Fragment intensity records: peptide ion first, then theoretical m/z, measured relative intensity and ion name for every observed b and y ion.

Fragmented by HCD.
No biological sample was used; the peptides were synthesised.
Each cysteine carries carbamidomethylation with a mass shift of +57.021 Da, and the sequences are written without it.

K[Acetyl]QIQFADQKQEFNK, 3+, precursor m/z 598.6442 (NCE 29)
147.113 21 y1
261.156 7 y2
299.171 69 b2
408.224 6 y3
412.255 21 b3
461.243 16 y7²⁺
518.757 12 y8²⁺
537.267 6 y4
540.314 13 b4
554.275 13 y9²⁺
627.809 30 y10²⁺
665.325 20 y5
687.382 5 b5
691.839 31 y11²⁺
748.381 100 y12²⁺
767.388 4 b12²⁺
793.420 5 y6
812.410 19 y13²⁺
873.446 5 b7
921.479 7 y7
1036.506 10 y8
1107.543 9 y9
1254.611 16 y10

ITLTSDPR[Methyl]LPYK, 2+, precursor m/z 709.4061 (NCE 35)
147.113 3 y1
215.139 18 b2
310.176 2 y2
394.245 8 y6²⁺
407.229 5 y3
520.313 2 y4
545.798 4 y9²⁺
602.340 4 y10²⁺
652.864 5 y11²⁺
787.482 100 y6
898.499 2 b8
902.509 1 y7
989.541 5 y8
1090.589 9 y9
1203.673 6 y10
1304.721 3 y11

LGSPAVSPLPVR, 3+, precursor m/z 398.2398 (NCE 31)
171.113 29 b2
175.119 39 y1
186.124 9 y3²⁺
258.145 5 b3
274.187 5 y2
291.192 5 y5²⁺
355.198 3 b4
371.240 100 y3
426.235 5 b5
468.287 12 y9²⁺
484.324 26 y4
581.377 12 y5
668.409 30 y6
767.477 27 y7
838.515 24 y8
935.567 6 y9

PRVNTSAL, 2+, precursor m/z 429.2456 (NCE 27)
132.102 65 y1
203.139 39 y2
234.140 3 b4²⁺
254.161 5 b2
284.664 7 b5²⁺
290.171 2 y3
328.180 11 b6²⁺
353.230 2 b3
363.698 3 b7²⁺
467.272 11 b4
568.320 20 b5
655.352 59 b6
726.389 100 b7

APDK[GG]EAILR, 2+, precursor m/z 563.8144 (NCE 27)
169.097 4 b2
175.119 12 y1
284.124 3 b3
288.203 7 y2
401.287 5 y3
422.256 3 y6²⁺
472.324 10 y4
479.769 9 y7²⁺
526.262 6 b4
528.296 100 y8²⁺
601.367 17 y5
655.305 5 b5
726.342 3 b6
839.426 6 b7
843.505 8 y6
952.510 6 b8
958.532 19 y7
1055.584 2 y8

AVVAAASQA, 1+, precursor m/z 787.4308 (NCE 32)
171.113 32 b2
218.114 18 y2
270.181 67 b3
305.146 20 y3
341.218 85 b4
412.255 100 b5
483.293 40 b6
518.257 8 y6
570.325 9 b7
617.325 8 y7

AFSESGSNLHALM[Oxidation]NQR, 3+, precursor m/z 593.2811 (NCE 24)
219.113 15 b2
306.145 3 b3
600.301 2 y10²⁺
628.812 11 y11²⁺
672.328 29 y12²⁺
677.340 1 y5
736.849 14 y13²⁺
748.377 8 y6
780.365 100 y14²⁺
853.899 1 y15²⁺
885.436 2 y7

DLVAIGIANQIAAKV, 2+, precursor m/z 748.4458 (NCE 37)
229.118 100 b2
246.181 19 y2
317.218 8 y3
328.187 98 b3
388.255 15 y4
399.224 53 b4
501.340 8 y5
512.308 4 b5
569.329 11 b6
629.398 3 y6
682.413 3 b7
743.441 8 y7
753.451 1 b8
814.478 13 y8
867.493 1 b9
927.562 4 y9
984.584 28 y10
1097.668 8 y11
1168.705 7 y12

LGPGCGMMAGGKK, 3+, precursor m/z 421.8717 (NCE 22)
147.113 2 y1
171.113 19 b2
230.648 5 y5²⁺
296.168 5 y6²⁺
389.251 14 y4
390.199 2 y8²⁺
460.288 17 y5
470.214 3 y9²⁺
498.725 10 y10²⁺
542.239 8 b6
547.251 100 y11²⁺
575.762 92 y12²⁺
591.328 11 y6
673.280 12 b7
779.390 2 y8
804.320 4 b8
996.442 2 y10

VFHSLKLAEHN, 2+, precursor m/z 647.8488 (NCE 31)
133.061 18 y1
247.144 5 b2
270.120 23 y2
384.203 42 b3
399.162 7 y3
470.199 11 y4
471.235 11 b4
524.780 100 y9²⁺
581.822 35 b10²⁺
583.283 12 y5
584.319 7 b5
598.315 33 y10²⁺
711.378 14 y6
712.414 5 b6
824.462 14 y7
825.498 5 b7
896.535 5 b8
911.495 37 y8
1025.578 11 b9
1048.553 14 y9

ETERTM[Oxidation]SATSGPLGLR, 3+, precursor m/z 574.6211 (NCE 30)
175.119 13 y1
231.098 8 b2
278.184 44 y5²⁺
306.695 9 y6²⁺
345.224 31 y3
350.211 3 y7²⁺
426.182 3 b7²⁺
458.309 17 y4
461.700 3 b8²⁺
512.224 8 b9²⁺
516.241 2 b4
555.361 71 y5
612.383 84 y6
681.862 3 y13²⁺
699.415 88 y7
764.324 3 b6
796.907 9 y15²⁺
800.462 100 y8
851.356 9 b7
871.500 3 y9
922.393 21 b8
958.532 7 y10
1023.441 3 b9
1167.495 3 b11

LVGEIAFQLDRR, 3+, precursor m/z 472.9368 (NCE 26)
213.160 6 b2
331.220 5 y2
453.251 2 y7²⁺
509.793 5 y8²⁺
574.315 2 y9²⁺
602.825 100 y10²⁺
652.359 18 y11²⁺

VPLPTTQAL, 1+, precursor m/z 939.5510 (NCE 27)
197.128 5 b2
310.213 4 b3
407.265 6 b4
508.313 7 b5
609.361 7 b6
630.346 100 y6
737.419 20 b7
743.430 11 y7
808.456 25 b8
840.483 17 y8